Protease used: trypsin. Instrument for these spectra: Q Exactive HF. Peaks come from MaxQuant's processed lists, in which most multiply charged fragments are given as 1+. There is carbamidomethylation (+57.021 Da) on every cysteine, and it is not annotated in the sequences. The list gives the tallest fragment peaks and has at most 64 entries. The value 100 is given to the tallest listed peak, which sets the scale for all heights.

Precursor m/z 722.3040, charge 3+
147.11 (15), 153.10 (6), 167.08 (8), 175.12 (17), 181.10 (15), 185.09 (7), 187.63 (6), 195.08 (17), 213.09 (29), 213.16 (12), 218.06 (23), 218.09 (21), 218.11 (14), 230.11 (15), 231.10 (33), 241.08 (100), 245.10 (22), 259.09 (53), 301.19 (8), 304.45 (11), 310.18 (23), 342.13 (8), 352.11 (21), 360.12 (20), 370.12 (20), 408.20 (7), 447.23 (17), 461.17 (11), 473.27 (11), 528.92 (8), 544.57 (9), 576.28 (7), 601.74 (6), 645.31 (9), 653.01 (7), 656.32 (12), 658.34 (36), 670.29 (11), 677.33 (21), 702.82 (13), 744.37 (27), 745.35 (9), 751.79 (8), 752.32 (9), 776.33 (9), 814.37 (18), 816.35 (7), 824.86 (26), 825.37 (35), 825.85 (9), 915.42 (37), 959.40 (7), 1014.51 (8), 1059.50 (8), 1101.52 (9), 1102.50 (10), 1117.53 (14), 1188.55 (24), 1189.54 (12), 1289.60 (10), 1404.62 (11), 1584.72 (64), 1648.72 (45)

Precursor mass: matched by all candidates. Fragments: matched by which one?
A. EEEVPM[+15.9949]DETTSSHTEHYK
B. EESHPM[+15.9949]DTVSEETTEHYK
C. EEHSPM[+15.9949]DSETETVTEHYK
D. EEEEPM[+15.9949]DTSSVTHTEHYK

D (EEEEPM[+15.9949]DTSSVTHTEHYK).

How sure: 99%
Annotated peaks: 147.11 is y1 | 231.10 is a2 | 241.08 is b2-H2O | 245.10 is int(PM[+15.9949]) | 259.09 is b2 | 310.18 is y2 | 360.12 is int(PM[+15.9949]D) | 370.12 is b3-H2O | 447.23 is y3 | 461.17 is int(PM[+15.9949]DT) | 576.28 is y4 | 645.31 is y11(2+) | 677.33 is y5 | 702.82 is y12(2+) | 776.33 is y13(2+) | 814.37 is y6 | 816.35 is y14-NH3(2+) | 824.86 is y14(2+) | 825.37 is y14(2+)+i | 915.42 is y7 | 1014.51 is y8 | 1101.52 is y9 | 1188.55 is y10 | 1289.60 is y11 | 1404.62 is y12 | 1584.72 is y14-CH4SO | 1648.72 is y14